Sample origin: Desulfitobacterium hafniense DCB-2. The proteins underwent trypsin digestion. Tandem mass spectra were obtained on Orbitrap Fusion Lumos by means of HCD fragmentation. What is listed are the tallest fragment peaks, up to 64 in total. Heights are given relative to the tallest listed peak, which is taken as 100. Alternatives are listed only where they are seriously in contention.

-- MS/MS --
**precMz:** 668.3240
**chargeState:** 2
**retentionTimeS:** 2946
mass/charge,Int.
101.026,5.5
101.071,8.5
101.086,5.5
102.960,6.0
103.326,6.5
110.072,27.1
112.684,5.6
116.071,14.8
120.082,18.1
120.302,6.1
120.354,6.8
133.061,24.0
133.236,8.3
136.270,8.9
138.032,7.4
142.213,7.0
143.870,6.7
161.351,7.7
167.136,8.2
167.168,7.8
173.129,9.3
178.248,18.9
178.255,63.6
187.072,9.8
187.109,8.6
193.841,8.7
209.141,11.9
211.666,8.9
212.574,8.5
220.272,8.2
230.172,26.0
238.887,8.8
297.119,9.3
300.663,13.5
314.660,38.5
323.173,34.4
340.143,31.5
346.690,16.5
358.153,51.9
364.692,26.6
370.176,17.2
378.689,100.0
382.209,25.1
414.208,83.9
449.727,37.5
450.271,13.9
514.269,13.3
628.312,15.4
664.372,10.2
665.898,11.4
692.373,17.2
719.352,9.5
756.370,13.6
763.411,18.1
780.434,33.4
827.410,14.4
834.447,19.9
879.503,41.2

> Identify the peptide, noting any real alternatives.
(tmt)-M(ox)HNQAAFSAN (0.95)

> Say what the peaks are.
133.061 → y(1)
514.269 → b(2)
628.312 → b(3)
756.370 → b(4)
827.410 → b(5)
414.208 → b(5)^2+
449.727 → b(6)^2+
187.072 → y(2)-NH3
450.271 → b(2)-CH4SO
692.373 → b(4)-CH4SO
763.411 → b(5)-CH4SO
834.447 → b(6)-CH4SO
101.071 → Imm-Q
110.072 → Imm-H
120.082 → Imm-F
230.172 → intact tag

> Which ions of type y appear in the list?
y1.

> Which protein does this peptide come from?
Abortive phage infection protein C-terminal domain-containing protein (Dhaf_2826, B8FXD1), residues 39 to 48.

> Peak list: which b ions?
b2, b3, b4, b5 and b6.

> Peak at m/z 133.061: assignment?
That peak, m/z 133.061, is y(1): the last residue (N), charge 1+.